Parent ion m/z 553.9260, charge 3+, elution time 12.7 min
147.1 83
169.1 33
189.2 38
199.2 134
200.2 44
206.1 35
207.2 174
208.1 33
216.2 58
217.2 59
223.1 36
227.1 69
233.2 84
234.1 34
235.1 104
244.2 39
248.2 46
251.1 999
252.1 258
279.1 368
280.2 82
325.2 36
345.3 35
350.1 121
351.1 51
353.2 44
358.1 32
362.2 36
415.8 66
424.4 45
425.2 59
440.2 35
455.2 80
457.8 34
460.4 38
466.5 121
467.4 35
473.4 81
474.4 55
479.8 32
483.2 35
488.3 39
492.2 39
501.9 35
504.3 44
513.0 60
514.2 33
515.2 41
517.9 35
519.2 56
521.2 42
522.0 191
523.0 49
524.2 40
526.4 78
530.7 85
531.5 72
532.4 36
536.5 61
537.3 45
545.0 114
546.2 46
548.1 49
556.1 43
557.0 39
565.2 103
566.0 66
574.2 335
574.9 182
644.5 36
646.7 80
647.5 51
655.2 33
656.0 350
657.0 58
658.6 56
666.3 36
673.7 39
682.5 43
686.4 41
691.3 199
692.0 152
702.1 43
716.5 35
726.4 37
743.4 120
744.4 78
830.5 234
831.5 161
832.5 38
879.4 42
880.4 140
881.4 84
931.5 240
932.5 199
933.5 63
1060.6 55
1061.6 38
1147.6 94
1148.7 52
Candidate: DYAYSQ[+0.9840]TSGGRPGATK [fairly confident, 95%]
Formula: C70H106N20O27; Calculated mass: 1658.7536 Da; Explained intensity: 45%; Cleavages seen: 11 of 15; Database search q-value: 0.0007; Source protein: Integrin alpha-2 (Itga2, Q62469); Taxon: Mus musculus; Residues the ladder does not order: D1-Y2, G10-R11, P12-A14
Annotation: y1 = 147.1, y2 = 248.2, a2 = 251.1, b2 = 279.1, b3 = 350.1, y10^2+ = 466.5, y5 = 473.4, y11-H2O^2+ = 522.0, y11^2+ = 530.7, y12^2+ = 574.2, y13^2+ = 656.0, y7 = 686.4, y14^2+ = 691.3, y8 = 743.4, y9 = 830.5, y9 isotope = 831.5, y10 = 931.5, y11 = 1060.6, y11 isotope = 1061.6, y12 = 1147.6, y12 isotope = 1148.7

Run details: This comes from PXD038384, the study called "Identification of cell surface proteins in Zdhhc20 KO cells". The biological source of the sample is Mus musculus. Enzyme used for proteolysis: trypsin. The mass spectrometer used was Orbitrap Fusion Lumos, with HCD as the fragmentation method. Fragment tolerance: 0.5 m/z.